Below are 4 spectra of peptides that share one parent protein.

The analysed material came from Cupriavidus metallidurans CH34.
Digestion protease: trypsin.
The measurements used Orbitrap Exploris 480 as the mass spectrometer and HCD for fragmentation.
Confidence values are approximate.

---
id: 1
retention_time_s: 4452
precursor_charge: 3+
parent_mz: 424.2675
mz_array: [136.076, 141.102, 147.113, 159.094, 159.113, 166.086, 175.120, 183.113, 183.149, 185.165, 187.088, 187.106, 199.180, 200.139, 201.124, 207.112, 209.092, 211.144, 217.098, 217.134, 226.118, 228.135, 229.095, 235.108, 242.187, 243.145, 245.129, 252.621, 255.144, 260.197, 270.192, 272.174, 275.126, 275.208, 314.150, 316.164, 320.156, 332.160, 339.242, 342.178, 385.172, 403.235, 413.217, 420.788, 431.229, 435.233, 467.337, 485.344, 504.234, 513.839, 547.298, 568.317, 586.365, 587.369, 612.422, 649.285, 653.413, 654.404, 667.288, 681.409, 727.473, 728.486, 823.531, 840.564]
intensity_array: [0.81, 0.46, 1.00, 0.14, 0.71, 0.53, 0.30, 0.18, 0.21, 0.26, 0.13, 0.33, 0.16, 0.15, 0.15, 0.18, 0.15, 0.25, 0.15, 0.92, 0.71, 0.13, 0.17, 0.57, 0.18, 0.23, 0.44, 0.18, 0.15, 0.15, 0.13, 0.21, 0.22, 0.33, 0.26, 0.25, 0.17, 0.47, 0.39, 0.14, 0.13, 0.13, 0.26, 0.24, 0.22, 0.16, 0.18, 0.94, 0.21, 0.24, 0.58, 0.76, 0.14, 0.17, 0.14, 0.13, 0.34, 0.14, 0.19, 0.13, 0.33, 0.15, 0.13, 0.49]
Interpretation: PFSVLNKPLKK 99%
Ion assignments: 147.11 is y1+, 217.13 is a2+, 245.13 is b2+, 275.21 is y2+, 314.15 is b3-H2O+, 332.16 is b3+, 403.24 is a4+, 413.22 is b4-H2O+, 420.79 is y7++, 431.23 is b4+, 467.34 is y4-H2O+, 485.34 is y4+, 513.84 is y9++, 587.37 is y10++, 727.47 is y6+, 823.53 is y7-NH3+, 840.56 is y7+

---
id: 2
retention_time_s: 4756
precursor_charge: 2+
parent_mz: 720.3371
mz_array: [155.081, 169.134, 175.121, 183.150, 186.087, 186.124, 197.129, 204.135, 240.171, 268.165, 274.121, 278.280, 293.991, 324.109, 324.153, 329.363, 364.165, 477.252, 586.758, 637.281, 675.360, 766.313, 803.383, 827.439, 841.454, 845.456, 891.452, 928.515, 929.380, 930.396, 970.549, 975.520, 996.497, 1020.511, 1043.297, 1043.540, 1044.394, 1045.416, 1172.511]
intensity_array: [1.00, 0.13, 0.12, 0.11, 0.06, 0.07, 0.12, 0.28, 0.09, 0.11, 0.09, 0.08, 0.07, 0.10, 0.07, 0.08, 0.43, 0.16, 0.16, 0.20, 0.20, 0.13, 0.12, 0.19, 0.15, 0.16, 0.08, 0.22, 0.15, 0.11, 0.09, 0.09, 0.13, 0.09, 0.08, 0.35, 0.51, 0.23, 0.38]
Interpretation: GPIKDYEC(cam)LC(cam)GK 99%
Ion assignments: 155.08 is b2+, 186.12 is y2-H2O+, 204.14 is y2+, 240.17 is a3+, 268.17 is b3+, 274.12 is C(cam)L internal, 364.17 is y3+, 477.25 is y4+, 586.76 is y9++, 637.28 is y5+, 766.31 is y6+, 803.38 is b7+, 929.38 is y7+, 1044.39 is y8+, 1172.51 is y9+

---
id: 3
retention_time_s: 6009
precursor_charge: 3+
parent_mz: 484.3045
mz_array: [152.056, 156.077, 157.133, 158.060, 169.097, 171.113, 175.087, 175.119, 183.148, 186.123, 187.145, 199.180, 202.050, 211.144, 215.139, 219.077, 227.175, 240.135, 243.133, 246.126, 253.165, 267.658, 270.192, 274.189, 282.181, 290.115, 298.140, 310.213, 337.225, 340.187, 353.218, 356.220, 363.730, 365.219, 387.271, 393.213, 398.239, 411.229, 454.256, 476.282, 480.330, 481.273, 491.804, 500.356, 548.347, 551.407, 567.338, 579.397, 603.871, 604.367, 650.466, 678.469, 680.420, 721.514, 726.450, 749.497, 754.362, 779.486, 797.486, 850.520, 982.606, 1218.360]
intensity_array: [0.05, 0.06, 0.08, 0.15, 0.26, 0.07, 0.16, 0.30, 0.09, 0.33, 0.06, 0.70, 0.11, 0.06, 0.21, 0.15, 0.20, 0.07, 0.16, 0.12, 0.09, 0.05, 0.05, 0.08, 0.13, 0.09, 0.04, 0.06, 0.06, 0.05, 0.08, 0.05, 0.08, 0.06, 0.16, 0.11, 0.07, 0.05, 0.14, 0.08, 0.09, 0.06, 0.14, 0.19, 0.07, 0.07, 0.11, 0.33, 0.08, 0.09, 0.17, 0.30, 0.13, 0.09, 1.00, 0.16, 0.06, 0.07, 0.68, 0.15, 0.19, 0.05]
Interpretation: LLELK(cam)APEIIVR 90%
Ion assignments: 169.10 is AP internal, 175.12 is y1+, 199.18 is a2+, 215.14 is LE-CO internal, 227.18 is b2+, 243.13 is LE internal, 274.19 is y2+, 298.14 is APE internal, 340.19 is PEI internal, 356.22 is b3+, 363.73 is y6++, 387.27 is y3+, 476.28 is b8++, 491.80 is y8++, 500.36 is y4+, 548.35 is y9++, 603.87 is y10-H2O++, 604.37 is y10-H2O++ 13C, 726.45 is y6+, 779.49 is y7-H2O+, 797.49 is y7+, 982.61 is y8+

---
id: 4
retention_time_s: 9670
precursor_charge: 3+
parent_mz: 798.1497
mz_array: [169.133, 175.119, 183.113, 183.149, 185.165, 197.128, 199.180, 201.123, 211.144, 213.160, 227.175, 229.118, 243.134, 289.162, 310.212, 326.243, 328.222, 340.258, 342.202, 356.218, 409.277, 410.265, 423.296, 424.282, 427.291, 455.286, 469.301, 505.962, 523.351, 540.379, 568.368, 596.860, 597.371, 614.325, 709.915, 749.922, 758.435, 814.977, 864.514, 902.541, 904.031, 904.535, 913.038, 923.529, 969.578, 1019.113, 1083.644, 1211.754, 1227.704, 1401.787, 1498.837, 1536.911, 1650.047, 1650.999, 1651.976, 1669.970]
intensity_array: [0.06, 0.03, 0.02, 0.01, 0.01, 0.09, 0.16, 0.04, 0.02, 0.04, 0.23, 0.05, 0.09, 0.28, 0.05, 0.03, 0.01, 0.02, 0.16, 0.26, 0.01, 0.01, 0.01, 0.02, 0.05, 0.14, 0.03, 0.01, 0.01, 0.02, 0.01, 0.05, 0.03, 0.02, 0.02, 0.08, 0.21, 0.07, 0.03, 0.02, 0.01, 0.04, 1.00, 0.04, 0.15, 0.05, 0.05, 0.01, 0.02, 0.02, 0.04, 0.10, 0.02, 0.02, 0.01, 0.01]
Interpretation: ILEVLPVLPPELRPLVPLDGGR 99%
Ion assignments: 169.13 is PV-CO internal, 175.12 is y1+, 183.15 is LP-CO internal, 185.17 is VL-CO internal, 197.13 is PV internal, 199.18 is a2+, 201.12 is EV-CO internal, 211.14 is LP internal, 213.16 is VL internal, 227.18 is b2+, 229.12 is EV internal, 243.13 is LE internal, 289.16 is y3+, 310.21 is VLP internal, 328.22 is a3+, 342.20 is LEV internal, 356.22 is b3+, 409.28 is VLPV internal, 423.30 is LPVL internal, 427.29 is a4+, 455.29 is b4+, 540.38 is a5+, 568.37 is b5+, 596.86 is y11++, 614.33 is y6+, 709.92 is y13++, 749.92 is y14-NH3++, 758.44 is y14++, 814.98 is y15++, 864.51 is y16++, 904.03 is y17-H2O++, 913.04 is y17++, 923.53 is y9+, 969.58 is y18++, 1019.11 is y19++, 1083.64 is y20++, 1401.79 is y13-NH3+, 1498.84 is y14-NH3+

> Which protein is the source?
DNA-directed RNA polymerase subunit beta' (rpoC, Q1LI21).

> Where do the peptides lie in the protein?
GPIKDYECLCGK (63-74), ILEVLPVLPPELRPLVPLDGGR (239-260), LLELKAPEIIVR (283-294), PFSVLNKPLKK (594-604).

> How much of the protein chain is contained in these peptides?
The covered part amounts to 57 of 1413 residues (4%).